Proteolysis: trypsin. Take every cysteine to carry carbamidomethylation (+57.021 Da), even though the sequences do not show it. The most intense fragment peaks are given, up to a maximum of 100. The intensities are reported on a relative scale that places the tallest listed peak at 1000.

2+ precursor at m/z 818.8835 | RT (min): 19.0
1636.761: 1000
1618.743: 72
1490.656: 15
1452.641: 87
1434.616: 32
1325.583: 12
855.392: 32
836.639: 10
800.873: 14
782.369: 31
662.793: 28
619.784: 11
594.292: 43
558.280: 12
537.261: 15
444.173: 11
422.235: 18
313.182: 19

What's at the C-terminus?
Lysine (K)

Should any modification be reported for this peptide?
The answer is no.

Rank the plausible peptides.
* ALQSGTSHNFGDGFAK: 99%

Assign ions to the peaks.
313.182 -> b3 | 422.235 -> y4 | 537.261 -> y5 | 558.280 -> b6 | 594.292 -> y6 | 662.793 -> y13(2+) | 782.369 -> b8 | 855.392 -> y8 | 1434.616 -> y14-18 | 1452.641 -> y14 | 1490.656 -> b15 | 1636.761 -> precursor

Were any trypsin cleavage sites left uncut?
No missed cleavages.

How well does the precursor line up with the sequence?
The computed m/z is 818.8893; the error is therefore -7.1 ppm.